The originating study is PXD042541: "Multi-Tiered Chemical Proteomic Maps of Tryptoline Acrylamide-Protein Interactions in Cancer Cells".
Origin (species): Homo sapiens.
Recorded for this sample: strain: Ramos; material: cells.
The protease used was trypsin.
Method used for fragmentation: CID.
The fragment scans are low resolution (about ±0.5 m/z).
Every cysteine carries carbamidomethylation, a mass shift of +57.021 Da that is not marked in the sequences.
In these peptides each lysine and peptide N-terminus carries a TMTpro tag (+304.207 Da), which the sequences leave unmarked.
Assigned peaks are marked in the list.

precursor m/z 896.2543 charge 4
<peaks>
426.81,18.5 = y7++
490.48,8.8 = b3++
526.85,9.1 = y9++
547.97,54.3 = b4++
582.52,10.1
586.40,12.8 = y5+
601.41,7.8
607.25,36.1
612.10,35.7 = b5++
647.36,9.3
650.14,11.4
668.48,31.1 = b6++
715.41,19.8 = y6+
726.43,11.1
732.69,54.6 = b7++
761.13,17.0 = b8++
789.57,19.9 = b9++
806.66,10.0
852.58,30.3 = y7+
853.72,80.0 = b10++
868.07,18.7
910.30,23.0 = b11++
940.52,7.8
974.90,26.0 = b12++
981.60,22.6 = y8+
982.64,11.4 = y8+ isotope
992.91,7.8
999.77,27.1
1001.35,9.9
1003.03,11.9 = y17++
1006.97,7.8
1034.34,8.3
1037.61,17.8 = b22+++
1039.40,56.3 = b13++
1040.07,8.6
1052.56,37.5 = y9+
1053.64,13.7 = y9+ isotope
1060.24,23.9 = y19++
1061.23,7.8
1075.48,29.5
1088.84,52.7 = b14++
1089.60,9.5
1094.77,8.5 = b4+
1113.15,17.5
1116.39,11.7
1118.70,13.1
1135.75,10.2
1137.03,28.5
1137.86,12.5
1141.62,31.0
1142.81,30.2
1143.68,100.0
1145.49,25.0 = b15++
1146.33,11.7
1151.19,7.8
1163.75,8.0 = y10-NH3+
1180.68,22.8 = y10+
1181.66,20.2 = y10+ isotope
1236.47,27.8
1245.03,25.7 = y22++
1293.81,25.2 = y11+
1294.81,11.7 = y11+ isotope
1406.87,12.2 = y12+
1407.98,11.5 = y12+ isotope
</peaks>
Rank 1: KLEDQLQGGQLEEVILQAEHELNLAR
Probability: 0.99
Modified residues: only the fixed ones; Chemical formula: C144[13C]14H263N39[15N]4O50; Matched intensity: 61%; Bonds covered: 20 of 25; Protein match: NADH dehydrogenase [ubiquinone] 1 alpha subcomplex subunit 5 (NDUFA5, Q16718); Position in protein: 67-92; Neutral mass: 3580.988 Da; Order not fixed by the main ion series: K1-E3, N23-R26